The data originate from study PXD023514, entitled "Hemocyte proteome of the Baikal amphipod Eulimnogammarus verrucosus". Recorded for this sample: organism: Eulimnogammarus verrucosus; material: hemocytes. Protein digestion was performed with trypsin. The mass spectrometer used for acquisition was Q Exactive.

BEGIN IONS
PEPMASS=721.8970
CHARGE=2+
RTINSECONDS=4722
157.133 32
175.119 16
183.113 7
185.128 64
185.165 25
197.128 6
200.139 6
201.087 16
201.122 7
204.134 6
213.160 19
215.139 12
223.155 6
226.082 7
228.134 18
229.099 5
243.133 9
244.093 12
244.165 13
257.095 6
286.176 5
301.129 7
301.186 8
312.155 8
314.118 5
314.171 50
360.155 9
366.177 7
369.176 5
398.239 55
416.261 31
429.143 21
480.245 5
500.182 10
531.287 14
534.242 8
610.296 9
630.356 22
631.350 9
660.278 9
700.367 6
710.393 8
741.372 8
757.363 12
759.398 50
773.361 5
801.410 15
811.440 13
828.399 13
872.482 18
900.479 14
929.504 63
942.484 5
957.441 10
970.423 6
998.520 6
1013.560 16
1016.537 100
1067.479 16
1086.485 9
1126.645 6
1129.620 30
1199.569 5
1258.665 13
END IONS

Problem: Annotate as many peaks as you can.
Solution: 175.119 = y(1) +R; 416.261 = y(3) +QI; 531.287 = y(4) +D; 630.356 = y(5) +V; 759.398 = y(6) +E; 872.482 = y(7) +I; 929.504 = y(8) +G; 1016.537 = y(9) +S; 1129.620 = y(10) +L; 1258.665 = y(11) +E; 185.128 = b(2) +LA; 314.171 = b(3) +E; 998.520 = y(9)-H2O; 157.133 = a(2); 286.176 = a(3); 183.113 = int. LS-H2O; 201.087 = int. AE; 201.122 = int. LS; 215.139 = int. EL-CO; 243.133 = int. EL; 244.093 = int. DQ

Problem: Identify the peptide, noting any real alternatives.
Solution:
- LAELSGIEVDQIR, 0.99

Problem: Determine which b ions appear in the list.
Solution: b2 and b3.

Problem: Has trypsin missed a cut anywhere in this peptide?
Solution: The peptide contains none.

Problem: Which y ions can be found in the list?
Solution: y1, y3, y4, y5, y6, y7, y8, y9, y10 and y11.